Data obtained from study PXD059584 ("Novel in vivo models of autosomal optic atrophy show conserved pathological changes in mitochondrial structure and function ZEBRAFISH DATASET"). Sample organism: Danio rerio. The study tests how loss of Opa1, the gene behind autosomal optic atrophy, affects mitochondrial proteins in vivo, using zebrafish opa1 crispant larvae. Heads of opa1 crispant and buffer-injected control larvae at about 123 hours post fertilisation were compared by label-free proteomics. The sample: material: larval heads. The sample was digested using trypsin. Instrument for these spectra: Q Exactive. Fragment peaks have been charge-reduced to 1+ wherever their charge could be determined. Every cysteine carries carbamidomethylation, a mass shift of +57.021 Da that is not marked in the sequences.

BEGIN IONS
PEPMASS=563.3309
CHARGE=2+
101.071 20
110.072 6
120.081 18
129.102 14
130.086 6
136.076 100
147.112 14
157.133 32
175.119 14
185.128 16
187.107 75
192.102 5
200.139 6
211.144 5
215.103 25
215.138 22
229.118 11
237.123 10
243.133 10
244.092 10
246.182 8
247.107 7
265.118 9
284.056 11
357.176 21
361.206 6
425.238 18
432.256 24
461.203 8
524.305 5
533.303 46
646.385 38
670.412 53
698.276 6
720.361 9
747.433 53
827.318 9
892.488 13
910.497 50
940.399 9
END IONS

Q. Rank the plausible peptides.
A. {"IDQVPIVDVK": "99%"}

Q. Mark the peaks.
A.
147.11,y1
246.18,y2
361.21,y3
670.41,y6
229.12,b2
357.18,b3
129.10,y1-H2O
130.09,y1-NH3
747.43,b7-H2O
425.24,int. PIVD
524.31,int. PIVDV
101.07,imm. Q

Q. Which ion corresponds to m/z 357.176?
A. For m/z 357.176, the assignment is b3: the first 3 residues (IDQ), charge 1+.

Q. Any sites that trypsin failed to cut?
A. None present.

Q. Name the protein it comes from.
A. Collagen, type XI, alpha 1a isoform X1 (col11a1a, A0A8M2BA28), residues 1783 to 1792.

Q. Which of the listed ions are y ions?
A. y1, y2, y3 and y6.